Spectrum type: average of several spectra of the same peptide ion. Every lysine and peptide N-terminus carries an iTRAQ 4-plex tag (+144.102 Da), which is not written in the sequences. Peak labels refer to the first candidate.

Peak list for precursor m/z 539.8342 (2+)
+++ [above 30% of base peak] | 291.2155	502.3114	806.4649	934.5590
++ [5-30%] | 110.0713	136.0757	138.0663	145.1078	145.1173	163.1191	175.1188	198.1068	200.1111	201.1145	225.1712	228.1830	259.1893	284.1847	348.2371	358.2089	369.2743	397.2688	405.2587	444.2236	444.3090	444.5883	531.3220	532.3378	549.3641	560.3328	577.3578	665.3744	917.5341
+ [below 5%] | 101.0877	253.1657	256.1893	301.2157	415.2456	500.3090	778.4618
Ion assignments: 291.2155 = y1 | 348.2371 = y2 | 405.2587 = y3 | 502.3114 = y4 | 665.3744 = y5 | 778.4618 = y6 | 577.3578 = b3 | 397.2688 = b2-NH3 | 560.3328 = b3-NH3 | 549.3641 = a3 | 531.3220 = parent-NH3²⁺ | 136.0757 = immonium Y | 145.1078 = whole tag
Call: RLYPGGK
Assignment confidence: 0.99
Modified residues: only the fixed ones
Chemical formula: C44[13C]6H83N13[15N]2O11
Residues whose order the peaks leave open: none

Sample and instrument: Species of origin: Arabidopsis thaliana. Note that fragmentation was by HCD.